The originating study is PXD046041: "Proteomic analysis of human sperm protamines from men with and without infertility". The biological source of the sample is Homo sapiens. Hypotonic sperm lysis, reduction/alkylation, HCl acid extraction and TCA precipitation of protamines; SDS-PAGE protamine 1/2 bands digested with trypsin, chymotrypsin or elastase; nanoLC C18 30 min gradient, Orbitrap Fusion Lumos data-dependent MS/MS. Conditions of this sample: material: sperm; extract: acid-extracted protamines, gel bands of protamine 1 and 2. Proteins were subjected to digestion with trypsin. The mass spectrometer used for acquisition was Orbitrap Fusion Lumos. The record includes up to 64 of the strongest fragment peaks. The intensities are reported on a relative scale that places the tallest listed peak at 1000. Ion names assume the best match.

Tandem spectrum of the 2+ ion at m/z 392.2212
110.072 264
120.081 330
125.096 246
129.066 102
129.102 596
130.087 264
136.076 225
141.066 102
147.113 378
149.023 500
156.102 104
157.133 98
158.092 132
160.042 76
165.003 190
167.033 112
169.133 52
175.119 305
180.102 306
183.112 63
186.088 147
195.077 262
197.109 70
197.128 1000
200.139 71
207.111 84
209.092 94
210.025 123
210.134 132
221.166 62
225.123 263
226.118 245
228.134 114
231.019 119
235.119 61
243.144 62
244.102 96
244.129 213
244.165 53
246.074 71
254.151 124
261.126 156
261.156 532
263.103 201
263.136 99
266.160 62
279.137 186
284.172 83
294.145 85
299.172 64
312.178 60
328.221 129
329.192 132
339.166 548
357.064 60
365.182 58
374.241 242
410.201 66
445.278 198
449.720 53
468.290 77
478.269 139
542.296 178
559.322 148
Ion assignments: 197.128 -> a2; 129.102 -> y1-H2O; 339.166 -> b3; 261.156 -> y2; 147.113 -> y1; 130.087 -> y1-NH3; 225.123 -> b2; 374.241 -> y3; 244.129 -> y2-NH3; 445.278 -> y4; 542.296 -> y5-NH3; 559.322 -> y5; 207.111 -> b2-H2O; 410.201 -> b4; 299.172 -> LNA internal; 243.144 -> y2-H2O
Possible sequences:
1. (pyro)-QLNALNK (99%)
PTMs: cyclisation to pyroglutamate on the N-terminus; Monoisotopic mass: 782.4287 Da; Matched intensity: 42%; Backbone bonds with an ion: 5 of 6; Order not fixed by the main ion series: Q1-L2